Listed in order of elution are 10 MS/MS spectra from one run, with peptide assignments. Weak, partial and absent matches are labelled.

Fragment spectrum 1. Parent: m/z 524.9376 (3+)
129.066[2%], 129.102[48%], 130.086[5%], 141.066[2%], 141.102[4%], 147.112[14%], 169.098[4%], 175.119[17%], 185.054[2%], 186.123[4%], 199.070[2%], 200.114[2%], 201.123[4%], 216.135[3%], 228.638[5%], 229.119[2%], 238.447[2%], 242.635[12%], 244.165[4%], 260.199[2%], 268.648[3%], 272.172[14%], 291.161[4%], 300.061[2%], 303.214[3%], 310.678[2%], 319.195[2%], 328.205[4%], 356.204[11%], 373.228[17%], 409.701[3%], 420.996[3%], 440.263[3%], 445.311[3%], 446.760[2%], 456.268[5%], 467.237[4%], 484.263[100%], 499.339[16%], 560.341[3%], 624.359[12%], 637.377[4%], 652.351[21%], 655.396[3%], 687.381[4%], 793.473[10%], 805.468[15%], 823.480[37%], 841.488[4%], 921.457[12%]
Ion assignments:
175.119	y1
303.214	y2
499.339	y4
921.457	y8
356.204	b3
484.263	b4
242.635	b4++
291.161	b5++
652.351	b6
655.396	y6-H3PO4
823.480	y8-H3PO4
467.237	b4-NH3
456.268	a4
624.359	a6
141.102	internal PA-CO
169.098	internal PA
Best candidate: RAQQPAPASS(+79.97)PVKR - moderate or RAQQPAPAS(+79.97)SPVKR - very low

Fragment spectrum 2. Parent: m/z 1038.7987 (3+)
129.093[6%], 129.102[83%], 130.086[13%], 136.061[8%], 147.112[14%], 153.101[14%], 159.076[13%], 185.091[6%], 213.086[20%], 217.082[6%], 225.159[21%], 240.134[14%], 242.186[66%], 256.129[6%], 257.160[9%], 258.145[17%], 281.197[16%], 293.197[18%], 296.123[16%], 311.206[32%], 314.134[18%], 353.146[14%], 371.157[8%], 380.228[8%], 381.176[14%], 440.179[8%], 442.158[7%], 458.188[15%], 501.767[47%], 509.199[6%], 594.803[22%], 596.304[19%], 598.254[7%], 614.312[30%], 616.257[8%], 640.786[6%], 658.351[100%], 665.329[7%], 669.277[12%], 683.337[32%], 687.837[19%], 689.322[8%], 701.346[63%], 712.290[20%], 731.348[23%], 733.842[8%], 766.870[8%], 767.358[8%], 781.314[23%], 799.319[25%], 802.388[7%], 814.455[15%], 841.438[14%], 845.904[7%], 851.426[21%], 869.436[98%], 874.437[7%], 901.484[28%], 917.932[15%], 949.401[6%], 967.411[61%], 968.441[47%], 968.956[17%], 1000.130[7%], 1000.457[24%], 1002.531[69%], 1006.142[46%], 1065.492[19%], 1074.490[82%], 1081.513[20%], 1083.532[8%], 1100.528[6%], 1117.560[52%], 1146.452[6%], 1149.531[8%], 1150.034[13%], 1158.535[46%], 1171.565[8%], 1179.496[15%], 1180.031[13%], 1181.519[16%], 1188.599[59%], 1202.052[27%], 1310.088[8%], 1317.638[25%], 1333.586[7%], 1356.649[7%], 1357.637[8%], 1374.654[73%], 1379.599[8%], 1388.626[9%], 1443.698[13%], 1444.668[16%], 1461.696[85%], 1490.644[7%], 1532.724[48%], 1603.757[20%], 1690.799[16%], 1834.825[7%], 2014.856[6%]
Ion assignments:
147.112	y1
658.351	y6
814.455	y7
901.484	y8
1002.531	y9
501.767	y9++
1117.560	y10
1188.599	y11
594.803	y11++
1317.638	y12
1374.654	y13
687.837	y13++
1461.696	y14
731.348	y14++
1532.724	y15
766.870	y15++
1603.757	y16
802.388	y16++
1690.799	y17
845.904	y17++
1834.825	y19
917.932	y19++
968.441	y20++
1074.490	y22++
1158.535	y24++
1202.052	y25++
1310.088	y27++
242.186	b2
712.290	b6
799.319	b7
967.411	b9
1179.496	b11
669.277	b13++
129.102	y1-H2O
130.086	y1-NH3
257.160	y2-H2O
258.145	y2-NH3
1100.528	y10-NH3
1171.565	y11-NH3
1356.649	y13-H2O
1357.637	y13-NH3
1443.698	y14-H2O
1444.668	y14-NH3
1065.492	y22-H2O++
1149.531	y24-H2O++
1150.034	y24-NH3++
225.159	b2-NH3
311.206	b3-H3PO4
614.312	b6-H3PO4
701.346	b7-H3PO4
781.314	b7-H2O
440.179	b8-NH3++
869.436	b9-H3PO4
949.401	b9-H2O
1081.513	b11-H3PO4
2014.856	b22-H3PO4
1180.031	b25-H3PO4++
1006.142	precursor-H3PO4+++
159.076	internal TG
185.091	internal SP
213.086	internal PD
217.082	internal SE
256.129	internal SPA
296.123	internal ESP-H2O
314.134	internal ESP
371.157	internal PDTG
381.176	internal PAPD
458.188	internal PDTGS
Best candidate: KLS(+79.97)SSESPAPDTGSSAASGEADTSRPGTQQK - low or KLSS(+79.97)SESPAPDTGSSAASGEADTSRPGTQQK - very low

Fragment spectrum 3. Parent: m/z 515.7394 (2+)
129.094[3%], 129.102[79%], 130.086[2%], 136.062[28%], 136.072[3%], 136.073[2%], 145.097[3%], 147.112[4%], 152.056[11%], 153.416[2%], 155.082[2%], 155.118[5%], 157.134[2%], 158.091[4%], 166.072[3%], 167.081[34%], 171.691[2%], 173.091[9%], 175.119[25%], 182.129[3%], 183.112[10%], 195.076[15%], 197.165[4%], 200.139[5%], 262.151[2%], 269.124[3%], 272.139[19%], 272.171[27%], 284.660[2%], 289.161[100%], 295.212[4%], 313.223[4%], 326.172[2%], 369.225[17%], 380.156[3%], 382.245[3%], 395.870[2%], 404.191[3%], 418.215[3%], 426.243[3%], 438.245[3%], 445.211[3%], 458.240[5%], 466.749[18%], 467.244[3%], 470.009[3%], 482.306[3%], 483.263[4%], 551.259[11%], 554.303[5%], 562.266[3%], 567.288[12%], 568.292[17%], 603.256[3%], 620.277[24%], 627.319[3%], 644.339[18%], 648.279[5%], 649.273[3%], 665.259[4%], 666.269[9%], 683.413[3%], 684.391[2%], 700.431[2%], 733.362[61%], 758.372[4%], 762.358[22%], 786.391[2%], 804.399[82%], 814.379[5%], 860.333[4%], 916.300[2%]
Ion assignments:
175.119	y1
289.161	y2
404.191	y3
551.259	y4
200.139	b2
313.223	b3
158.091	y1-NH3
272.139	y2-NH3
620.277	y5-H3PO4
733.362	y6-H3PO4
804.399	y7-H3PO4
182.129	b2-H2O
183.112	b2-NH3
295.212	b3-H2O
382.245	b4-H3PO4
644.339	b6-H3PO4
466.749	precursor-H3PO4++
Best candidate: KALS(+79.97)FDNR - very high

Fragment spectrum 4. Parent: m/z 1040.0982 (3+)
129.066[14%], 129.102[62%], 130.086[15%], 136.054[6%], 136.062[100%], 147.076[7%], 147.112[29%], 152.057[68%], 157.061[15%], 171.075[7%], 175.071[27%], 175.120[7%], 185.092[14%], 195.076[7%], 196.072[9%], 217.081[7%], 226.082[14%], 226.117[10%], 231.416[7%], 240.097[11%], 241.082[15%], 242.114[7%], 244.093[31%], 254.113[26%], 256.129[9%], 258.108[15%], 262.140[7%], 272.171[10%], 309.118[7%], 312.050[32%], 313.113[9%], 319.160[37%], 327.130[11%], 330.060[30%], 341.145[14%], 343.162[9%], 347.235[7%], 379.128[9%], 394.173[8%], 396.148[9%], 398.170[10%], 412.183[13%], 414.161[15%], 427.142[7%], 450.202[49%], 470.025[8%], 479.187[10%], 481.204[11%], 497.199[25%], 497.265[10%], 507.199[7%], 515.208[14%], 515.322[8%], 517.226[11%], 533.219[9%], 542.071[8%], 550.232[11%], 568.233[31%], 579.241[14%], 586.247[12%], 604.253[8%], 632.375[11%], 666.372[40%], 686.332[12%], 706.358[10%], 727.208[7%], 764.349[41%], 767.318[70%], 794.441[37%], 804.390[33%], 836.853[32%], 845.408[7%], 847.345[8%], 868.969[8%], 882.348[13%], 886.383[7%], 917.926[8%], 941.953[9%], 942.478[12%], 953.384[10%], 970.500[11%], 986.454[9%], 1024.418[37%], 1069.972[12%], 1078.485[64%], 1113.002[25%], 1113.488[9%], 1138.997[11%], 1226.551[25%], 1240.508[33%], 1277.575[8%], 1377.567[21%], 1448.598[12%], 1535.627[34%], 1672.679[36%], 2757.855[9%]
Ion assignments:
147.112	y1
262.140	y2
319.160	y3
450.202	y4
579.241	y5
767.318	y7
882.348	y8
953.384	y9
1024.418	y10
1240.508	y12
1377.567	y13
1448.598	y14
1535.627	y15
1672.679	y16
836.853	y16++
886.383	y17++
986.454	y19++
1078.485	y21++
175.071	b2
129.102	y1-H2O
130.086	y1-NH3
568.233	y11-H2O++
1113.002	y22-H3PO4++
157.061	b2-H2O
244.093	b3-H2O
533.219	b6-H2O
604.253	b7-H2O
1069.972	b23-H3PO4++
147.076	a2
258.108	internal AAD
Best candidate: SSSSTTASSS(+79.97)PSTVVHSAHSEAADSTEMGDK - moderate or SSSSTTAS(+79.97)SSPSTVVHSAHSEAADSTEMGDK - very low

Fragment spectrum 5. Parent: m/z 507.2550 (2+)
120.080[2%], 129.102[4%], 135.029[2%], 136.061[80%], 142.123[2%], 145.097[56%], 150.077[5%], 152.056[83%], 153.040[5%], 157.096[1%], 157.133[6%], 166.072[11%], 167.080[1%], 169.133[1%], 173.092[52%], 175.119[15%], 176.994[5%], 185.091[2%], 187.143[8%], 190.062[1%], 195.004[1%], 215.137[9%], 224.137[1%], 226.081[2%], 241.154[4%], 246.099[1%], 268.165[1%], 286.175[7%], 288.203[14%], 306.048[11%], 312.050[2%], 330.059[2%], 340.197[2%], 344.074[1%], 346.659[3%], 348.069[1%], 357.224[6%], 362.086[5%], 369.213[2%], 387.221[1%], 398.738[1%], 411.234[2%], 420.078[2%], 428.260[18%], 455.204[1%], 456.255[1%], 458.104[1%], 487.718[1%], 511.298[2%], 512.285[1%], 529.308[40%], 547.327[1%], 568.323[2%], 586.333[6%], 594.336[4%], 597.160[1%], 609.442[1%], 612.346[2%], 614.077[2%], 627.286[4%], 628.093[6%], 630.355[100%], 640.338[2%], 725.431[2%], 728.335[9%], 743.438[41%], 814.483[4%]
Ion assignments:
175.119	y1
288.203	y2
455.204	y3
627.286	y5
728.335	y6
173.092	b2
286.175	b3
387.221	b4
357.224	y3-H3PO4
428.260	y4-H3PO4
529.308	y5-H3PO4
630.355	y6-H3PO4
743.438	y7-H3PO4
814.483	y8-H3PO4
268.165	b3-H2O
369.213	b4-H2O
145.097	a2
187.143	internal IT-CO
215.137	internal IT
Best candidate: TAITTAS(+79.97)IR - very high

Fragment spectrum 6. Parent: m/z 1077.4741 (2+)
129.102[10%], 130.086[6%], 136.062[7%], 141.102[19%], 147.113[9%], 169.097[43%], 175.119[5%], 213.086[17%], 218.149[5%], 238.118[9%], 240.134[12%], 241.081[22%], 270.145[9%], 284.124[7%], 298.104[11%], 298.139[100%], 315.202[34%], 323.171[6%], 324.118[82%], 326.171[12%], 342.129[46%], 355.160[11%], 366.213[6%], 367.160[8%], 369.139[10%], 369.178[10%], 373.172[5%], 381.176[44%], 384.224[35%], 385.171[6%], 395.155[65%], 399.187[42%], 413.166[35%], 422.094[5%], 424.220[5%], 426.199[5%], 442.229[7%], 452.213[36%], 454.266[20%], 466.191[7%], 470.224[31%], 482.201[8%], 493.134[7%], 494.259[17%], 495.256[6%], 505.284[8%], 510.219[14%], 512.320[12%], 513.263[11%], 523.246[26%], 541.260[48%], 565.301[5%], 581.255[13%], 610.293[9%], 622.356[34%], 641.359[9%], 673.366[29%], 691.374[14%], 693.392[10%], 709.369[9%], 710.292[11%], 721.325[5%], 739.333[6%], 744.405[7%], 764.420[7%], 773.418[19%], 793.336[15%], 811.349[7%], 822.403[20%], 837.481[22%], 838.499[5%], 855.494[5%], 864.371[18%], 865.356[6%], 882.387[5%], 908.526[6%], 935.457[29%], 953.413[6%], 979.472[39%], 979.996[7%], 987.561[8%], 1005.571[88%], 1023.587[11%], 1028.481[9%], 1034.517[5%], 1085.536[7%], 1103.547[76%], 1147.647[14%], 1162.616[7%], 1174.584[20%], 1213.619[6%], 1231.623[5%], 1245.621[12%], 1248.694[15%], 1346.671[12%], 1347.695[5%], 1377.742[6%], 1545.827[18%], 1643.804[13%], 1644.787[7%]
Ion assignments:
147.113	y1
218.149	y2
315.202	y3
482.201	y4
610.293	y5
739.333	y6
935.457	y8
1103.547	y10
1174.584	y11
1245.621	y12
1346.671	y13
1643.804	y16
822.403	y16++
129.102	y1-H2O
130.086	y1-NH3
384.224	y4-H3PO4
512.320	y5-H3PO4
641.359	y6-H3PO4
721.325	y6-H2O
837.481	y8-H3PO4
908.526	y9-H3PO4
1005.571	y10-H3PO4
1085.536	y10-H2O
1147.647	y12-H3PO4
1248.694	y13-H3PO4
1377.742	y14-H3PO4
1545.827	y16-H3PO4
773.418	y16-H3PO4++
241.081	b2-H3PO4
342.129	b3-H3PO4
422.094	b3-H2O
413.166	b4-H3PO4
493.134	b4-H2O
510.219	b5-H3PO4
581.255	b6-H3PO4
710.292	b7-H3PO4
811.349	b8-H3PO4
882.387	b9-H3PO4
953.413	b10-H3PO4
1028.481	precursor-H3PO4++
240.134	internal APA
270.145	internal TAP
298.139	internal PAE
326.171	internal PVE
369.178	internal APAE
373.172	internal AETA
399.187	internal ETAP
454.266	internal PVEK
470.224	internal PAETA
494.259	internal PAPVE
541.260	internal PAETAA
622.356	internal PAPVEK
Best candidate: (+42.01)-S(+79.97)ETAPAETAAPAPVEKS(+79.97)PAK - high

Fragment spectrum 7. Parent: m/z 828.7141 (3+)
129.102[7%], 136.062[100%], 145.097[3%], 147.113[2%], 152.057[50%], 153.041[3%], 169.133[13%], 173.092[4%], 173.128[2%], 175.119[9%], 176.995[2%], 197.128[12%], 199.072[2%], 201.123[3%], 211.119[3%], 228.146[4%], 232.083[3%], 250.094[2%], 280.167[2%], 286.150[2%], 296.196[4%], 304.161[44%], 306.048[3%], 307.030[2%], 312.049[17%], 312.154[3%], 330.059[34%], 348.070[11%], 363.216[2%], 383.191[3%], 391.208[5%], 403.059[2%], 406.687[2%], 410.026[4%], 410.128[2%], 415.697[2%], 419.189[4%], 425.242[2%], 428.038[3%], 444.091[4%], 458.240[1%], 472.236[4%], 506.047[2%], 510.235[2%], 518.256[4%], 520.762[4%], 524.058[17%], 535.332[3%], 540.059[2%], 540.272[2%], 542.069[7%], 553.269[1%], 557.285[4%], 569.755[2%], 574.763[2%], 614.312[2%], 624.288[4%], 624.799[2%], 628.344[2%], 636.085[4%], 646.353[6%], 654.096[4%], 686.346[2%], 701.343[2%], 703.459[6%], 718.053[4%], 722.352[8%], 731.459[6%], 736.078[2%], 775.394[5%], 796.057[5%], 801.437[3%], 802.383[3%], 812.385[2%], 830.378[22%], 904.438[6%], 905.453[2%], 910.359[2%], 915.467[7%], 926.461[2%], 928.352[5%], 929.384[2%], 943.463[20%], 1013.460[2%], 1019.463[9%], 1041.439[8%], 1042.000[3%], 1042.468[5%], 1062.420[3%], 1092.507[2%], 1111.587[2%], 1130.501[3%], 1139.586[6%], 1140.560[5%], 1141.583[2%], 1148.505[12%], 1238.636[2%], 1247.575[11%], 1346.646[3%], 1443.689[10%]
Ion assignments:
175.119	y1
304.161	y2
419.189	y3
518.256	y4
646.353	y5
775.394	y6
904.438	y7
1019.463	y8
510.235	y8++
1148.505	y9
1247.575	y10
624.288	y10++
1346.646	y11
1443.689	y12
722.352	y12++
228.146	b2
391.208	b3
928.352	b8
1041.439	b9
569.755	b10++
286.150	y2-H2O
628.344	y5-H2O
1130.501	y9-H2O
211.119	b2-NH3
557.285	b5-H3PO4
830.378	b8-H3PO4
415.697	b8-H3PO4++
943.463	b9-H3PO4
472.236	b9-H3PO4++
520.762	b10-H3PO4++
1139.586	b11-H3PO4
1042.000	b19-H3PO4++
363.216	a3
796.057	precursor-H3PO4+++
296.196	internal PVV
425.242	internal PVVE
Best candidate: ARYPS(+79.97)GSEIPVVEDEEKVDER - moderate or ARYPSGS(+79.97)EIPVVEDEEKVDER - very low

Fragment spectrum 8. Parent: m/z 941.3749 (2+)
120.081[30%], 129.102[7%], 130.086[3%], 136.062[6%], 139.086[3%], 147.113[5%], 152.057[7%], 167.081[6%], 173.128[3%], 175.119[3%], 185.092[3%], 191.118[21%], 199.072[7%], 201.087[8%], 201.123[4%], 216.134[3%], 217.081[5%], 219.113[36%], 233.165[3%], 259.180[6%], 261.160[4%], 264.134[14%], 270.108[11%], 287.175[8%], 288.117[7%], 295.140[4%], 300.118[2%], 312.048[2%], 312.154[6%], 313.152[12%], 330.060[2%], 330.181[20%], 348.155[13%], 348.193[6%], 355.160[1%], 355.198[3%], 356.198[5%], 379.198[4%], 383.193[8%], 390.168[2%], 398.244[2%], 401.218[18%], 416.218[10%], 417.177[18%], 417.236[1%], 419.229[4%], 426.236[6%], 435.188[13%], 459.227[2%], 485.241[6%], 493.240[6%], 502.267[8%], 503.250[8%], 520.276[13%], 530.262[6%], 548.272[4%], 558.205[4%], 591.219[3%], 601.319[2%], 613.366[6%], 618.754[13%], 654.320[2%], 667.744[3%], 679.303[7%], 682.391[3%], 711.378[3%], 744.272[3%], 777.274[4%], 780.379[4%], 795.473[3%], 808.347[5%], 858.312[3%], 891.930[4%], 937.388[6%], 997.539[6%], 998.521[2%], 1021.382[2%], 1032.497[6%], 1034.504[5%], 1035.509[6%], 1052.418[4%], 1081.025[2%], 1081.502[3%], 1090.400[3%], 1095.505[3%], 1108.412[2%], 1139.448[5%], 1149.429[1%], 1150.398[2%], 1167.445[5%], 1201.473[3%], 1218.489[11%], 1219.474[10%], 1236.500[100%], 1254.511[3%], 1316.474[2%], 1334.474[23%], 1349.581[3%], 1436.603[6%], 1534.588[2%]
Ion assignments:
147.113	y1
591.219	y4
777.274	y6
1150.398	y9
1334.474	y11
667.744	y11++
1534.588	y13
219.113	b2
348.155	b3
435.188	b4
548.272	b5
129.102	y1-H2O
130.086	y1-NH3
216.134	y2-H3PO4
379.198	y3-H3PO4
493.240	y4-H3PO4
679.303	y6-H3PO4
808.347	y7-H3PO4
937.388	y8-H3PO4
1052.418	y9-H3PO4
1139.448	y10-H3PO4
1236.500	y11-H3PO4
1316.474	y11-H2O
618.754	y11-H3PO4++
1349.581	y12-H3PO4
1436.603	y13-H3PO4
417.177	b4-H2O
530.262	b5-H2O
191.118	a2
520.276	a5
167.081	internal PS-H2O
173.128	internal SL-CO
185.092	internal PS
199.072	internal ES-H2O
201.087	internal AE
201.123	internal SL
217.081	internal ES
270.108	internal AES-H2O
288.117	internal AES
300.118	internal PSD
558.205	internal PSDEE
120.081	imm. F
Best candidate: FAESLPSDEEGENYS(+79.97)K - very high

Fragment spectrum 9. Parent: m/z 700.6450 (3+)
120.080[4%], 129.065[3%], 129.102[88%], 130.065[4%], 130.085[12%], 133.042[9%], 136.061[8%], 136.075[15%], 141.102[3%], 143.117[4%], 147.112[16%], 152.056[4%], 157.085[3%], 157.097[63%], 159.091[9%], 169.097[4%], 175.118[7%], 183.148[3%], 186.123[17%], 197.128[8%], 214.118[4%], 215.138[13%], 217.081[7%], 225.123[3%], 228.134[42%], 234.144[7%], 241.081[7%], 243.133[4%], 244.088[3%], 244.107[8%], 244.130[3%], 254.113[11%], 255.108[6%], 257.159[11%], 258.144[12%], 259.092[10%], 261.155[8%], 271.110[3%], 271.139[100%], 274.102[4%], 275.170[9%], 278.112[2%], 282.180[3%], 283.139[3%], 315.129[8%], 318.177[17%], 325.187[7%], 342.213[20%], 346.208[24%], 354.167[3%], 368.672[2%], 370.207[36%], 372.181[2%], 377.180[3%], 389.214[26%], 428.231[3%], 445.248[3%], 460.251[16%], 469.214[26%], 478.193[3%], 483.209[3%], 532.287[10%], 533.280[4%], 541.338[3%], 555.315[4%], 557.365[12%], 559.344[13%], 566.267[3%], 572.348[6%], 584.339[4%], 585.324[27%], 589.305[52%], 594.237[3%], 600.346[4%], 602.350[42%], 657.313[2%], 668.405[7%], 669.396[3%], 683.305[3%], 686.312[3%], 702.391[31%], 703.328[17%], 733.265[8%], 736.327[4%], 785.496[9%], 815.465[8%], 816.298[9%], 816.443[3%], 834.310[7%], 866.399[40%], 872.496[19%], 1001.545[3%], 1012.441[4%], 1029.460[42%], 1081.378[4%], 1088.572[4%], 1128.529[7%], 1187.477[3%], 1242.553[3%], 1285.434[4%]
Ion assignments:
147.112	y1
275.170	y2
346.208	y3
532.287	y4
589.305	y5
702.391	y6
815.465	y7
872.496	y8
1001.545	y9
1088.572	y10
1285.434	b11
129.102	y1-H2O
130.085	y1-NH3
257.159	y2-H2O
258.144	y2-NH3
255.108	b2-NH3
469.214	b4-H3PO4
566.267	b5-H3PO4
733.265	b6-H2O
834.310	b7-H2O
1081.378	b9-H2O
1187.477	b11-H3PO4
594.237	b11-H3PO4++
274.102	internal SEG
428.231	internal LGWA
133.042	imm. C(cam)
159.091	imm. W
Best candidate: DRQS(+79.97)PSTC(+57.02)SEGLLGWAQK - very high

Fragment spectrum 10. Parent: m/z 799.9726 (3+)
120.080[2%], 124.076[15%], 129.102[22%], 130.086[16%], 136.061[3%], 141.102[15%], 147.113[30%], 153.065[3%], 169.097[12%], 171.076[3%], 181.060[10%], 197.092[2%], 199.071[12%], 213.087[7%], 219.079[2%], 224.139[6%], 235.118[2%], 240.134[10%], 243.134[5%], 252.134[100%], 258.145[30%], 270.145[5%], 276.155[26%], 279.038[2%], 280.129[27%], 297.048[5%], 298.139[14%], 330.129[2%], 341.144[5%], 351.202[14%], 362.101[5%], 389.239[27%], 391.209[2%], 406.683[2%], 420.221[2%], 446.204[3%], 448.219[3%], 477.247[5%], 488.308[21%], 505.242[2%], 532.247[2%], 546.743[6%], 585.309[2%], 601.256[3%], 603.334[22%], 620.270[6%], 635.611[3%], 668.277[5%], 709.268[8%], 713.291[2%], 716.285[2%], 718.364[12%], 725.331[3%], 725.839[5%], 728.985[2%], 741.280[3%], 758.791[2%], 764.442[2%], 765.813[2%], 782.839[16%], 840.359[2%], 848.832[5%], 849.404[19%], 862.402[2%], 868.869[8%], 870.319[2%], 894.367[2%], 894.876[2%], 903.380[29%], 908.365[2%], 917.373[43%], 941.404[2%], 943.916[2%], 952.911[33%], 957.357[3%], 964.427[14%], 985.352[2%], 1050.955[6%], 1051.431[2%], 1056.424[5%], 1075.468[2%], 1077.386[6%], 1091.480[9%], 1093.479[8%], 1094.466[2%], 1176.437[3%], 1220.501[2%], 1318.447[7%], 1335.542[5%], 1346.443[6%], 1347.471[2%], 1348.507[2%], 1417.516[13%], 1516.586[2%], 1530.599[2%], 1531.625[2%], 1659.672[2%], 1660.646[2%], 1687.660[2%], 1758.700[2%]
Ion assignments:
147.113	y1
276.155	y2
389.239	y3
488.308	y4
603.334	y5
718.364	y6
849.404	y7
964.427	y8
1093.479	y9
725.331	y12++
782.839	y13++
840.359	y14++
868.869	y15++
1051.431	y18++
297.048	b2
129.102	y1-H2O
130.086	y1-NH3
258.145	y2-H2O
1075.468	y9-H2O
903.380	y16-H3PO4++
952.911	y17-H3PO4++
199.071	b2-H3PO4
279.038	b2-H2O
298.139	b3-H3PO4
243.134	internal LE
330.129	internal AEE
362.101	internal DMD
725.839	y12++ iso1
Best candidate: ES(+79.97)VVS(+79.97)GDDRAEEDMDDVLEK - very high

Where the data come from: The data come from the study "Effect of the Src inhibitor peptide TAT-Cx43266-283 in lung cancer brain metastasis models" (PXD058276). Organism: Mus musculus. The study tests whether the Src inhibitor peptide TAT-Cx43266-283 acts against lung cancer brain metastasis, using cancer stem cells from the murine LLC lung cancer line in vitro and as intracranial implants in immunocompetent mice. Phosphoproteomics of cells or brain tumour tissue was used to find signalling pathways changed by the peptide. Conditions of this sample: extract: phosphopeptides (titanium dioxide enrichment). Digestion enzyme: trypsin. Note that the instrument was Q Exactive.